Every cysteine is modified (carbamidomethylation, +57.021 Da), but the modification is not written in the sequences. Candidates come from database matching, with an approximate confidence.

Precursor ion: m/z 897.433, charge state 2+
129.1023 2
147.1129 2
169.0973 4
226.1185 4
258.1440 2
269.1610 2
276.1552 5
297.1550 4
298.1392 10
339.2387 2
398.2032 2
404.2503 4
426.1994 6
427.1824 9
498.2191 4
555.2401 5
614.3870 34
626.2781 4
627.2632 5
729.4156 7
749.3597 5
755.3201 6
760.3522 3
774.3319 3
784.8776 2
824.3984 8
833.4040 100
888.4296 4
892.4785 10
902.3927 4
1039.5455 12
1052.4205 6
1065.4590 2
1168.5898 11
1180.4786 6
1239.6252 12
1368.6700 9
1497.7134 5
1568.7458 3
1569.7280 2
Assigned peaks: y1 +K at 147.1129 | y2 +E at 276.1552 | y3 +K at 404.2503 | y5 +PL at 614.3870 | y6 +D at 729.4156 | y7 +Y at 892.4785 | y8 +F at 1039.5455 | y9 +E at 1168.5898 | y10 +A at 1239.6252 | y11 +E at 1368.6700 | y12 +E at 1497.7134 | y12^2 at 749.3597 | y13 +A at 1568.7458 | y13^2 at 784.8776 | y14^2 +P at 833.4040 | b3 +GAP at 226.1185 | b4 +A at 297.1550 | b5 +E at 426.1994 | b6 +E at 555.2401 | b7 +A at 626.2781 | b8 +E at 755.3201 | b9 +F at 902.3927 | b10 +Y at 1065.4590 | b11 +D at 1180.4786 | y1-H2O at 129.1023 | y2-H2O at 258.1440 | y14-H2O^2 at 824.3984 | a4 at 269.1610 | a5 at 398.2032 | p-H2O^2 at 888.4296 | internal AP at 169.0973 | internal PAE at 298.1392 | internal PLK at 339.2387 | internal PAEE at 427.1824 | internal PAEEA at 498.2191 | internal PAEEAE at 627.2632
Possible peptides: {"GAPAEEAEFYDPLKEK": 0.99}
Chemical formula: C81H120N18O28 | Calculated mass: 1792.8519 Da | Intensity explained: 96% | Bond coverage: 13 of 15

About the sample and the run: The sample: run type: standard. Fragmentation used: HCD. These are synthetic peptides, not a digest.